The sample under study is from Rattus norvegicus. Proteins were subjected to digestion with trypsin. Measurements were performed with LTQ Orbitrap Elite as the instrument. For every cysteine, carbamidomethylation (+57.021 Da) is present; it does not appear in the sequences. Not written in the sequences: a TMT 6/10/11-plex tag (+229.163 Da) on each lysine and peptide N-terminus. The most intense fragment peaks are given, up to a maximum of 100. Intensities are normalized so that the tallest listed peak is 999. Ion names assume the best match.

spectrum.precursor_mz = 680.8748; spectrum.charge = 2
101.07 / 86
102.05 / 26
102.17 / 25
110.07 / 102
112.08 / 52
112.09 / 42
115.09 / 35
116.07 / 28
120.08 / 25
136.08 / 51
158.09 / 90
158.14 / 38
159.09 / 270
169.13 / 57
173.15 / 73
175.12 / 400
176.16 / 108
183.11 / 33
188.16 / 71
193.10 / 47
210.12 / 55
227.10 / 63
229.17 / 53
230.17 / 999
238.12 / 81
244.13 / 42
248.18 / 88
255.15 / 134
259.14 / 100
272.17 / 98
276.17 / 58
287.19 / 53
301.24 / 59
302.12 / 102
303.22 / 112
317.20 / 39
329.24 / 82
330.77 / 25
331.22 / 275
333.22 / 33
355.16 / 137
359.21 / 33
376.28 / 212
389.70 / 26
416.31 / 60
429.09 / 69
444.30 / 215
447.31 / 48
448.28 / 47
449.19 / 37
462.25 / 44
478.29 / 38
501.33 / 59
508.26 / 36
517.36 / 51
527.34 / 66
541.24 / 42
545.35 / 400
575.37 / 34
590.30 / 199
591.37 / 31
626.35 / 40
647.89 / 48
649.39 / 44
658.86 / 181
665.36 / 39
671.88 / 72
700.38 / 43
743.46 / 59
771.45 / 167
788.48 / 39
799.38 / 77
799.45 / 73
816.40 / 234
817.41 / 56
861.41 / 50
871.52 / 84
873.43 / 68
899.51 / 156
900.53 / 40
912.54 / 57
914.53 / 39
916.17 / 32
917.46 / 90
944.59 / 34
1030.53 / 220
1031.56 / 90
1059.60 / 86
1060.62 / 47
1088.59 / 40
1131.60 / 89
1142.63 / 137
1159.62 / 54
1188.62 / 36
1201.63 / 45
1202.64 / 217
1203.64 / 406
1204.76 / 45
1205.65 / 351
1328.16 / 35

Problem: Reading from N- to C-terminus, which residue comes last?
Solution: Arginine, i.e. R.

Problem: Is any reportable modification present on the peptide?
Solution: Nope.

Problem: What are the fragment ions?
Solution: 175.12 -> y1 +R | 276.17 -> y2 +T | 462.25 -> y3 +W | 590.30 -> y4 +Q | 816.40 -> y6 +PE | 1030.53 -> y8 +LT | 331.22 -> b1 +T | 444.30 -> b2 +L | 545.35 -> b3 +T | 771.45 -> b5 +PE | 899.51 -> b6 +Q | 158.09 -> y1-NH3 | 259.14 -> y2-NH3 | 527.34 -> b3-H2O | 303.22 -> a1 | 416.31 -> a2 | 517.36 -> a3 | 355.16 -> internal PEQ | 541.24 -> internal PEQW | 101.07 -> imm. Q | 102.05 -> imm. E | 112.09 -> imm. R-NH3 | 159.09 -> imm. W | 230.17 -> tag ion

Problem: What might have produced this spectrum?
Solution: TLTPEQWTR [99%]

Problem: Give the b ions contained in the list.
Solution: b1, b2, b3, b5 and b6.

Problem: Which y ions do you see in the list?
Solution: y1, y2, y3, y4, y6 and y8.